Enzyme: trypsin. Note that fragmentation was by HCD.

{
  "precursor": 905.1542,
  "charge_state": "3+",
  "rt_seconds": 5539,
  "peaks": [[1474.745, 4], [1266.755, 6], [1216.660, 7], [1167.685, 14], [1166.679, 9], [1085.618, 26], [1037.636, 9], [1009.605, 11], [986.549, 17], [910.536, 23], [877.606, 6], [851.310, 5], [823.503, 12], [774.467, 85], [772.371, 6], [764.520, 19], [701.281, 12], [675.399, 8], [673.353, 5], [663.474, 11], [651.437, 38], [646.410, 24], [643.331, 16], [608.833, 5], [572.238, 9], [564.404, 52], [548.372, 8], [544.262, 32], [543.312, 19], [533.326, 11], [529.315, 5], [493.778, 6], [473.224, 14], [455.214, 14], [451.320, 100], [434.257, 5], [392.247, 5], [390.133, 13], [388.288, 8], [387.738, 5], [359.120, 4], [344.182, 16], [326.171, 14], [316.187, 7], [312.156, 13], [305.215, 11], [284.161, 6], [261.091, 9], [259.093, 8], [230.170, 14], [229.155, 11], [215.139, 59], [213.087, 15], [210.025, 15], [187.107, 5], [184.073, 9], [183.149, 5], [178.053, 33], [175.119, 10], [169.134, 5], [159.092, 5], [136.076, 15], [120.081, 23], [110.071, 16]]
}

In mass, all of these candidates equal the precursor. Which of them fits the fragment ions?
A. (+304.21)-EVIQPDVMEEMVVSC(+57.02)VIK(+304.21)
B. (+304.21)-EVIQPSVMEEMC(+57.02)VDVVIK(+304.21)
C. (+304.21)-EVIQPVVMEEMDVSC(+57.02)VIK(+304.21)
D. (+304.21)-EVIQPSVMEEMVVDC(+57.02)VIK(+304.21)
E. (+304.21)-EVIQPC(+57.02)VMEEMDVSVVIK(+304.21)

Option: A; peptide: (+304.21)-EVIQPDVMEEMVVSC(+57.02)VIK(+304.21).

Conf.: 0.99
Fragment annotation:
451.320: y1
774.467: b4
564.404: y2
1085.618: b7
646.410: b3
910.536: y5
986.549: b6
312.156: PDV internal
390.133: MEE internal
701.281: PDVMEE internal
823.503: y4
533.326: b2
663.474: y3
1009.605: y6
305.215: whole tag
572.238: PDVME internal
1216.660: b8
434.257: b1
1474.745: b10